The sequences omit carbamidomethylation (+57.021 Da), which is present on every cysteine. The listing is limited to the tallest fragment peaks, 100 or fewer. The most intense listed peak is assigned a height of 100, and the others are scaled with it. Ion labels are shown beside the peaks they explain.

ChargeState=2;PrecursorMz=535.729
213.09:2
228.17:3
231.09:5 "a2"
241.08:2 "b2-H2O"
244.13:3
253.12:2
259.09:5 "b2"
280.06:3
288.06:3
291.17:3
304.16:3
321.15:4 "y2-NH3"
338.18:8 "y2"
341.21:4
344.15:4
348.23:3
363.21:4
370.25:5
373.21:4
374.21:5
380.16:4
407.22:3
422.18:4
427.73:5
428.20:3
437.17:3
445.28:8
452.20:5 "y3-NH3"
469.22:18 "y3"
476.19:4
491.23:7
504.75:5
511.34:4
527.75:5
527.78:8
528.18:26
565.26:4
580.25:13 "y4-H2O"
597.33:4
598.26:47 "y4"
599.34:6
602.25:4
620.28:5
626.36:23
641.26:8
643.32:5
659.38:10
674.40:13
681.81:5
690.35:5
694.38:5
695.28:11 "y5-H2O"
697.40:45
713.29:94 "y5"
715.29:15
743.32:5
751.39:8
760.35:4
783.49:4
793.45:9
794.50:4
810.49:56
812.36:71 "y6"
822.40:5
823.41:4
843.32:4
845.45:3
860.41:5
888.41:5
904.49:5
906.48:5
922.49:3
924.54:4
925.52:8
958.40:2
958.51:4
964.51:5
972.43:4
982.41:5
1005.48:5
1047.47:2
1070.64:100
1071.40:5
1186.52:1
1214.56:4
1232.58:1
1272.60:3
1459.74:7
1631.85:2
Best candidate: EEVDEMYR
Conf.: probable, 90%
Chemical formula: C44H67N11O18S; Calculated mass: 1069.4386 Da; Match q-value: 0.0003; Protein match: Myosin regulatory light polypeptide 9 (MYL9, P24844); Termini: one end was not made by the enzyme

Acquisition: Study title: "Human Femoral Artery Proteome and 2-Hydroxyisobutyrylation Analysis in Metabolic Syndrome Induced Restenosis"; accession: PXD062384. The sample originates from Homo sapiens. The enzyme used for digestion was trypsin. Spectra from timsTOF Pro. Where isotope peaks gave a fragment's charge, it was converted to its singly charged m/z.